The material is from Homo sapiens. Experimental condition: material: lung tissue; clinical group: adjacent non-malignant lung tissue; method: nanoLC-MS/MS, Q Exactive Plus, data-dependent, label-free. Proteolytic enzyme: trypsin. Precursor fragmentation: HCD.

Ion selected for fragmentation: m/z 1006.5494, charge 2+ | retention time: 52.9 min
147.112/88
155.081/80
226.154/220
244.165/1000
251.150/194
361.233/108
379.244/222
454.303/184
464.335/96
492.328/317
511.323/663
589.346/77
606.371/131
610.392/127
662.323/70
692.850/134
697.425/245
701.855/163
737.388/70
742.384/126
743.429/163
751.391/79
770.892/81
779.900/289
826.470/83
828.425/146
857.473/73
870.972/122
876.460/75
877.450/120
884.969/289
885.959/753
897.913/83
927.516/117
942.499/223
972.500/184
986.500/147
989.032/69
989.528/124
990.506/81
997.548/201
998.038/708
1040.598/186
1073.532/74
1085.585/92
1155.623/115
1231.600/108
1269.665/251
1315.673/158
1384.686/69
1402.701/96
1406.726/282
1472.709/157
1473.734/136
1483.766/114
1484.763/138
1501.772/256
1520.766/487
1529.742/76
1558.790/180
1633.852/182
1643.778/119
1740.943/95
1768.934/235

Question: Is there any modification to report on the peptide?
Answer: Yes. To be listed: deamidation on N8.

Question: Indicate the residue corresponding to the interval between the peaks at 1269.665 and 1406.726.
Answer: A difference of 137.061 is observed; it matches histidine (H), residue mass 137.059.

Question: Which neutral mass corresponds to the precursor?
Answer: It comes to 2011.084 Da, via (m/z − 1.00728) × 2.

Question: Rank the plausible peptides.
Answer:
#1 KLHINHNN(deam)LTESVGPLPK 0.99

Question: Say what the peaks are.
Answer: y1 (147.112); GP internal (155.081); y2-H2O (226.154); y2 (244.165); LH internal (251.150); b3-H2O (361.233); b3 (379.244); y4 (454.303); a4 (464.335); b4 (492.328); y5 (511.323); b5-NH3 (589.346); b5 (606.371); y6 (610.392); b12-H2O++ (692.850); y7 (697.425); b12++ (701.855); b13-H2O++ (742.384); b6 (743.429); b13++ (751.391); b14-H2O++ (770.892); b14++ (779.900); y8 (826.470); b15++ (828.425); b7 (857.473); b16-NH3++ (876.460); y16-NH3++ (877.450); b16++ (884.969); y16++ (885.959); y9 (927.516); y17++ (942.499); b8 (972.500); prec-H2O++ (997.548); prec-NH3++ (998.038); y10 (1040.598); b9 (1085.585); y11 (1155.623); y12 (1269.665); b11 (1315.673); b12-H2O (1384.686); b12 (1402.701); y13 (1406.726); b13-H2O (1483.766); b13-H2O isotope (1484.763); b13 (1501.772); y14 (1520.766); b14 (1558.790); y15 (1633.852); a16 (1740.943); b16 (1768.934)

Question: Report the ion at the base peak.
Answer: It is y2 at m/z 244.165: the last 2 residues (PK), charge 1+.